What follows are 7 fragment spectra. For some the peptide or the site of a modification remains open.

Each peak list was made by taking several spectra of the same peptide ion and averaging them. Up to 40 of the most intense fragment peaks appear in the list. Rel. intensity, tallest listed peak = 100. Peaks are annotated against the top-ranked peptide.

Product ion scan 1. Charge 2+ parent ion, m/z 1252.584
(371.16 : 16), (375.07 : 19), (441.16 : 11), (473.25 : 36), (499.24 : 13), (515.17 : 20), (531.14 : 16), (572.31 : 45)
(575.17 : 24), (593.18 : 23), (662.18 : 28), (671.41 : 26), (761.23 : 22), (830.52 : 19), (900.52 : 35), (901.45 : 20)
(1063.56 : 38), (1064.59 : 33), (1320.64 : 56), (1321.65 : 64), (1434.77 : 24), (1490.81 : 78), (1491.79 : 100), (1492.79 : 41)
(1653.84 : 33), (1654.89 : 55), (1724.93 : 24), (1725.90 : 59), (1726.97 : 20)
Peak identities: y(4) (473.25); y(5) +V (572.31); y(6) +V (671.41); y(9) +ASA (900.52); y(10) +Y (1063.56); y(12) +Q[Deamidated]E (1321.65); y(13) +I (1434.77); y(14) +G (1491.79); y(15) +Y (1654.89); y(16) +A (1725.90); b(6) (593.18); b(6)-H2O (575.17); b(7)-H2O (662.18); b(8)-H2O (761.23); y(9) iso1 (901.45); y(14) iso1 (1492.79); y(16) iso1 (1726.97)
First choice: SGDSDMSVAYGIQ[Deamidated]EYASAVVQAVR (90%)
Calculated monoisotopic mass: 2503.1537 Da; Residues whose order the peaks leave open: S1-M6, S7-V8, Q13-E14, A16-A18, Q21-R24

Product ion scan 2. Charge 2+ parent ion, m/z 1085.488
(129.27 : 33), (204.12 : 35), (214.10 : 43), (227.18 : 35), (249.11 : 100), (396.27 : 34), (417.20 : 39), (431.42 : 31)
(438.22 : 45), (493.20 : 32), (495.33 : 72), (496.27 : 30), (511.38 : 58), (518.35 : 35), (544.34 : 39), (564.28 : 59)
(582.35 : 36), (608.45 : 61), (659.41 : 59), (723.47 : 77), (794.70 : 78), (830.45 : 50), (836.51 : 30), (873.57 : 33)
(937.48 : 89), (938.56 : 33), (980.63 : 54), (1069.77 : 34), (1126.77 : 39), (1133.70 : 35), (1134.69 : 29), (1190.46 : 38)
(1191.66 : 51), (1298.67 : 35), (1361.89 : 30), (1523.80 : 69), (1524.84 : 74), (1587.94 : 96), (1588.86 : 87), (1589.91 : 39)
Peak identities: y(2) +GK (204.12); y(4) +SM[Oxidation] (438.22); y(5) +G (495.33); y(6) +L (608.45); y(7) +D (723.47); y(8) +I (836.51); y(9) +T (937.48); y(11) +PV (1133.70); y(12) +G (1190.46); y(16) (1588.86); y(17)++ +A (830.45); b(2) +TM[Oxidation] (249.11); b(3) +F (396.27); b(4) +D (511.38); b(5) +A (582.35); b(9) (980.63); y(1)-H2O (129.27); b(4)-H2O (493.20); b(5)-H2O (564.28); y(5) iso1 (496.27); y(9) iso1 (938.56); y(16) iso1 (1589.91)
First choice: TM[Oxidation]FDAPEGN[Deamidated]GPVTIDLGSM[Oxidation]GK (99%)
Calculated monoisotopic mass: 2168.9606 Da; Residues whose order the peaks leave open: T1-M2, P6-N9, P11-V12, S18-M19, G20-K21

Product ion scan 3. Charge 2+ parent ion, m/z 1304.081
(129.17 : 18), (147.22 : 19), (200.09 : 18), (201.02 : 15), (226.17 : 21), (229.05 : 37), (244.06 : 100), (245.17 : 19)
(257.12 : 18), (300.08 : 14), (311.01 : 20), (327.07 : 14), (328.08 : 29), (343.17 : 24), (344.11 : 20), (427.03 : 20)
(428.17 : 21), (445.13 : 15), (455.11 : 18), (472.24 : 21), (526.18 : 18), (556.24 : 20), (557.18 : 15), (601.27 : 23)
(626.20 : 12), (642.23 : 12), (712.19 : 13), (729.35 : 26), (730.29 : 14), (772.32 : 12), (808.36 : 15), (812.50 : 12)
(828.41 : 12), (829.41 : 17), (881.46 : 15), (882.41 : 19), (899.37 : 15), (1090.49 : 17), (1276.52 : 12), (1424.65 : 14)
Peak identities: y(1) +K (147.22); y(2) +P (244.06); y(3) +V (343.17); y(4) +E (472.24); y(5) +E (601.27); y(6) +Q (729.35); y(7) +V (828.41); y(9) +N[Deamidated]M[Oxidation] (1090.49); y(11) +DA (1276.52); b(2) +VE (229.05); b(3) +A (300.08); b(4) +Q (428.17); b(5) +Q (556.24); b(8) +SQQ (899.37); y(2)-H2O (226.17); y(4)-NH3 (455.11); b(6)-NH3 (626.20); b(8)-H2O (881.46); b(8)-NH3 (882.41); y(12)++ or y(6)-NH3 (712.19); y(6) iso1 (730.29)
First choice: VEAQQSQQADVM[Oxidation]DAN[Deamidated]M[Oxidation]VQEEVPK (60%); else VEAQQSQQADVM[Oxidation]DANM[Oxidation]VQ[Deamidated]EEVPK (35%)
Localization is not certain.

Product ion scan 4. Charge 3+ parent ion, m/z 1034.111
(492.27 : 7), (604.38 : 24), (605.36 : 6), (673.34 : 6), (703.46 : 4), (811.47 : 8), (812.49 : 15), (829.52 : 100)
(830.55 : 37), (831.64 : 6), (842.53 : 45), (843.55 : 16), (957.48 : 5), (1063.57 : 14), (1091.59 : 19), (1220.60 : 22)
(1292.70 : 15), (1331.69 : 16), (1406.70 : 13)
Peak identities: y(5) (604.38); y(7) +PQ (829.52); y(9) +DF (1091.59); y(10) +E (1220.60); b(7) (842.53); b(12) (1406.70); y(7)-H2O (811.47); y(7)-NH3 (812.49); y(11)-NH3 (1331.69); b(11) or b(22)++ (1292.70); y(5) iso1 (605.36); y(7) iso1 (830.55); b(7) iso1 (843.55)
First choice: RNIDDIDGYDDNM[Oxidation]QAQEDFPQSNQQK (90%)
Calculated monoisotopic mass: 3099.3112 Da; Residues whose order the peaks leave open: R1-D7, G8-N12, M13-Q16, D18-F19, P20-Q21, S22-K26

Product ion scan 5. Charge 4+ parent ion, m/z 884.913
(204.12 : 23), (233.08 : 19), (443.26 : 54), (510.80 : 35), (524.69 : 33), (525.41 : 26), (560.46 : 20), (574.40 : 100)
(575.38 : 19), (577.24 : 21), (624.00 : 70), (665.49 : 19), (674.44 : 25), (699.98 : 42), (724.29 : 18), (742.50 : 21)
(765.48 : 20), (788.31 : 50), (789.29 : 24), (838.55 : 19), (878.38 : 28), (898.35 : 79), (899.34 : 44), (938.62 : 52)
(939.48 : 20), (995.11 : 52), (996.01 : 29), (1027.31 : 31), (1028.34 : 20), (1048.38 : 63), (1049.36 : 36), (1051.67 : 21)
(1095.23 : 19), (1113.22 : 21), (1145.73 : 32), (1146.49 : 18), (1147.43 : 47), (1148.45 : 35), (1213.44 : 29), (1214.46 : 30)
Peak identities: y(2) +GK (204.12); y(9) (899.34); y(11) +WE (1214.46); y(17)++ (938.62); y(18)++ +I (995.11); y(21)++ +TSL (1145.73); b(7) (788.31); b(8)++ +P (443.26); b(9) +Y (1048.38); b(9)++ (524.69); b(10) +V (1147.43); b(10)++ (574.40); b(11)++ +V (624.00); b(12)++ +T (674.44); b(14)-H2O++ (765.48); y(30)+++ or y(20)++ (1095.23); b(7) iso1 (789.29); b(9) iso1 (1049.36); b(10) iso1 (1148.45)
First choice: RPASNM[Oxidation]DPYVVTSLIAETTM[Oxidation]LWEPSHSN[Deamidated]GDGK (65%); else RPASN[Deamidated]M[Oxidation]DPYVVTSLIAETTM[Oxidation]LWEPSHSNGDGK (25%)
Localization is not certain.

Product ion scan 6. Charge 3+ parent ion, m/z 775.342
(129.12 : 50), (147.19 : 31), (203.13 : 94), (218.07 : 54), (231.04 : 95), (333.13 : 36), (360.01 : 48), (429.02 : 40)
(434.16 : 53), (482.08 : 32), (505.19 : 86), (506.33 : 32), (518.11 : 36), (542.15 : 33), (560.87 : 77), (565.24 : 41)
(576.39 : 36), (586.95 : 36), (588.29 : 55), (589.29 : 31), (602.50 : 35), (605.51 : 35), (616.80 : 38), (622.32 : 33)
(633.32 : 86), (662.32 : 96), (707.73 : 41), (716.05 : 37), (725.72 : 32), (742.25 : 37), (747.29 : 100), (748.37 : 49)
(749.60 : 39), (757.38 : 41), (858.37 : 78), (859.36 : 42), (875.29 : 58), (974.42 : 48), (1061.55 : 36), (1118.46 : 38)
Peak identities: y(1) +K (147.19); y(2) +A (218.07); y(3) +D (333.13); y(4) +T (434.16); y(5) +A (505.19); y(7) +GA (633.32); y(8) +N (747.29); y(9) +Q (875.29); y(10) +V (974.42); y(11) +S (1061.55); y(12) +G (1118.46); b(2) +TE (231.04); b(3) +E (360.01); b(5) +SA (518.11); b(15)++ (725.72); a(2) (203.13); y(5) iso1 (506.33); y(8) iso1 (748.37)
First choice: TEESASEGQATN[Deamidated]GSVQNGAATDAK (75%); else TEESASEGQ[Deamidated]ATNGSVQNGAATDAK (25%)
Localization is not certain.

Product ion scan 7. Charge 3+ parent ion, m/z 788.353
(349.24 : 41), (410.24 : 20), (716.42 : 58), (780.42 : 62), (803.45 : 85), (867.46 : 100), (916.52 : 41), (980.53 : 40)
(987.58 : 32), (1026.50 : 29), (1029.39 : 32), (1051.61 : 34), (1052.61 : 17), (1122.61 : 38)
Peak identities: y(3) +SSR (349.24); y(7) (780.42); y(8) +S (867.46); y(9) +L (980.53); y(10) +A (1051.61); y(11) +A (1122.61); b(10) (1029.39); y(14)-H2O++ (716.42); y(10) iso1 (1052.61)
First choice: SSS[Phospho]AIGESDDLVAALSGM[Oxidation]NLSSR (25%); else SS[Phospho]SAIGESDDLVAALSGM[Oxidation]NLSSR (25%); else S[Phospho]SSAIGESDDLVAALSGM[Oxidation]NLSSR (20%); else SSSAIGES[Phospho]DDLVAALSGM[Oxidation]NLSSR (20%)
Localization is not certain.

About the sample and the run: Sample organism: Zea mays. Fragmentation = HCD. MS2 resolution: low (0.5 m/z tolerance).